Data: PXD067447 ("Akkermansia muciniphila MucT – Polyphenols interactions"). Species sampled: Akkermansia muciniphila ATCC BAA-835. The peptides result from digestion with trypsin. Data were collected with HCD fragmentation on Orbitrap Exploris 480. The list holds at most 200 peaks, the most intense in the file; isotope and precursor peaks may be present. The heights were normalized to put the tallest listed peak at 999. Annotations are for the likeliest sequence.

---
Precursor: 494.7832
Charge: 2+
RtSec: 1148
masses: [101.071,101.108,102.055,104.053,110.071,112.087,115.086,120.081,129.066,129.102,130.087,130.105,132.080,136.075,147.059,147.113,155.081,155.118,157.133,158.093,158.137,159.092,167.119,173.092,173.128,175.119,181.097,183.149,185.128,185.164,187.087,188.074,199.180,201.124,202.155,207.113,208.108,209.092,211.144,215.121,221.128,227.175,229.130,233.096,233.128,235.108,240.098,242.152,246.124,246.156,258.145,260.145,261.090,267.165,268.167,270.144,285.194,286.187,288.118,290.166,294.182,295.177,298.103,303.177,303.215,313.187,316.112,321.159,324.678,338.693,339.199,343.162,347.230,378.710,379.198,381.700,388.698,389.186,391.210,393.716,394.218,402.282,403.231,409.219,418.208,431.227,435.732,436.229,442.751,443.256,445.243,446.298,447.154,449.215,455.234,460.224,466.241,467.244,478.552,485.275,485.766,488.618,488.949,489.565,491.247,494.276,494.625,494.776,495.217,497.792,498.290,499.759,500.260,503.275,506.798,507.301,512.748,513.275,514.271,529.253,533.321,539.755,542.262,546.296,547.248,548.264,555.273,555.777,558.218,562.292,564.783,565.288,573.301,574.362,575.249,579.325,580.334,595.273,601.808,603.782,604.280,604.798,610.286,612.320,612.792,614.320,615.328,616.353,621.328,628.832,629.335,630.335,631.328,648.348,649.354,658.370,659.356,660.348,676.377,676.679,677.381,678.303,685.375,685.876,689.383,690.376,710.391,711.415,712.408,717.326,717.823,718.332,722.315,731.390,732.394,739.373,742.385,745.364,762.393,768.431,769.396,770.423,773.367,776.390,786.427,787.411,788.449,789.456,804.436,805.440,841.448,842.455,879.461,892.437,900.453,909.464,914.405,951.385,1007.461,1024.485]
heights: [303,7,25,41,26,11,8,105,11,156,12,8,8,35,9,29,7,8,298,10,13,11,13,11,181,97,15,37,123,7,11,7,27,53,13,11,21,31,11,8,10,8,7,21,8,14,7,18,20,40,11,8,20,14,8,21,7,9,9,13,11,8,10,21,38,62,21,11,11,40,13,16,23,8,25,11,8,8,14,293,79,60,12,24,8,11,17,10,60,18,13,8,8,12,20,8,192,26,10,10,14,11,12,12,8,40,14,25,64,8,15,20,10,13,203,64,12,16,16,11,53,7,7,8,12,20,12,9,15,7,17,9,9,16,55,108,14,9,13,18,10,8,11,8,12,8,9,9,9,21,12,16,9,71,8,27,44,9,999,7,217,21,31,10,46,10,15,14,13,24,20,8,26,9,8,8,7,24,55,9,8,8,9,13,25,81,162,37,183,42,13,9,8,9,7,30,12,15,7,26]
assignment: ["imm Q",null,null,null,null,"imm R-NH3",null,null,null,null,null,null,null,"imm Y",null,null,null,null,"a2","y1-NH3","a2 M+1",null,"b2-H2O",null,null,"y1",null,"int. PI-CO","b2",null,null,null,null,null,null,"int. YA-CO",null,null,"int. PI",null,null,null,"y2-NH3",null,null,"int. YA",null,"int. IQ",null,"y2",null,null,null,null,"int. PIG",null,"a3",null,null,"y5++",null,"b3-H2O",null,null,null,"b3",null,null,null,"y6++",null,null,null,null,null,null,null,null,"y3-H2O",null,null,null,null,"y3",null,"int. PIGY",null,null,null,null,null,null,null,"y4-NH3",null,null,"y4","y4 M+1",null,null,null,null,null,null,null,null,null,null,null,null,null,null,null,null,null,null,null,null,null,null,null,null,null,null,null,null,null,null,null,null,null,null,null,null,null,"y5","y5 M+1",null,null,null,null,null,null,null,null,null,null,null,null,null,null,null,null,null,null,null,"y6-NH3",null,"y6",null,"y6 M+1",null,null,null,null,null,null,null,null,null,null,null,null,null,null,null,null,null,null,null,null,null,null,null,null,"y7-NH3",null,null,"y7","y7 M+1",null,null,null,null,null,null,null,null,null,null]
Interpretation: AIQPIGYAR, probability 99%
Monoisotopic mass: 987.5502 Da
Mass error: +1.7 ppm
Intensity explained: 45%
Measured neutral mass: 987.552 Da
Likely interfering peptide: KMEADFNDMVKR [z=3] - 260.145 b2; 303.215 y2; 389.186 b3; 402.282 y3; 460.224 b4; 533.321 y4; 575.249 b5; 648.348 y5; 722.315 b6; 762.393 y6; 909.464 y7; 951.385 b8; 1024.485 y8